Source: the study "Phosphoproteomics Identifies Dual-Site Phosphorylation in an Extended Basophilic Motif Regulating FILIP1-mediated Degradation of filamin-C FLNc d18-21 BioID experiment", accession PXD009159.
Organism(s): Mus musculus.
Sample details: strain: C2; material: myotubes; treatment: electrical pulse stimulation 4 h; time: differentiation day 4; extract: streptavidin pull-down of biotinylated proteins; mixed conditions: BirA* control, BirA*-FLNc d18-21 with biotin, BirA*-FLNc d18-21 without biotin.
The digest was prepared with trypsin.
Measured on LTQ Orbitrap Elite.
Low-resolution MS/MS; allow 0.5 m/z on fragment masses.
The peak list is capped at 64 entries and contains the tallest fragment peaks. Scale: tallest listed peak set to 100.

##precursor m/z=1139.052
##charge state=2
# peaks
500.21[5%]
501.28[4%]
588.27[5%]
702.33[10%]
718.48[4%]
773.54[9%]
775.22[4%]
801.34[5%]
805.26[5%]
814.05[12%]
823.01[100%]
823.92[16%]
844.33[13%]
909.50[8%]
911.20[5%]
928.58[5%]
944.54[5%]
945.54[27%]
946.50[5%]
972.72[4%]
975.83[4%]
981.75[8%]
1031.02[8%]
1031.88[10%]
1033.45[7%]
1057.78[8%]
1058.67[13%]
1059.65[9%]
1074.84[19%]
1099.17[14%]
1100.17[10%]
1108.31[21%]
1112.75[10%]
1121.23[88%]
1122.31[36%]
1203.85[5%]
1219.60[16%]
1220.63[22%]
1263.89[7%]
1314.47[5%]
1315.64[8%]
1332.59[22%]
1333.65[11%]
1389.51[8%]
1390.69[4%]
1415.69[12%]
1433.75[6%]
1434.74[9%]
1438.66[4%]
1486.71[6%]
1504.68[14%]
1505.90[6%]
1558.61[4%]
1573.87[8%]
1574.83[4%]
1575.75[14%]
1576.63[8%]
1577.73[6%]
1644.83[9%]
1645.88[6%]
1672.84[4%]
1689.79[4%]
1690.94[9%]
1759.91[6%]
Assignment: ESVTTDAGR(+10.01)YEITAANSSGTTK(+8.01) 0.99
Intensity explained: 52%
Backbone bonds with an ion: 11 of 21
Observed mass: 2276.089 Da
Residues the ladder does not order: V3-D6, G8-E11, S18-K22
Peak labels:
* 500.21 = b5-H2O
* 501.28 = y5
* 588.27 = y6
* 702.33 = y7
* 773.54 = y8
* 814.05 = y16-H2O^2
* 823.01 = y16^2
* 844.33 = y9
* 909.50 = b9-H2O
* 928.58 = y10-NH3
* 945.54 = y10
* 946.50 = y10 isotope
* 1031.02 = y20^2
* 1058.67 = y11
* 1059.65 = y11 isotope
* 1074.84 = y21^2
* 1219.60 = b11
* 1314.47 = b12-H2O
* 1315.64 = b12-NH3
* 1332.59 = b12
* 1415.69 = b13-H2O
* 1433.75 = b13
* 1486.71 = b14-H2O
* 1504.68 = b14
* 1573.87 = y15
* 1574.83 = y15 isotope
* 1575.75 = b15
* 1576.63 = b15 isotope
* 1644.83 = y16
* 1645.88 = y16 isotope
* 1672.84 = b16-NH3
* 1689.79 = b16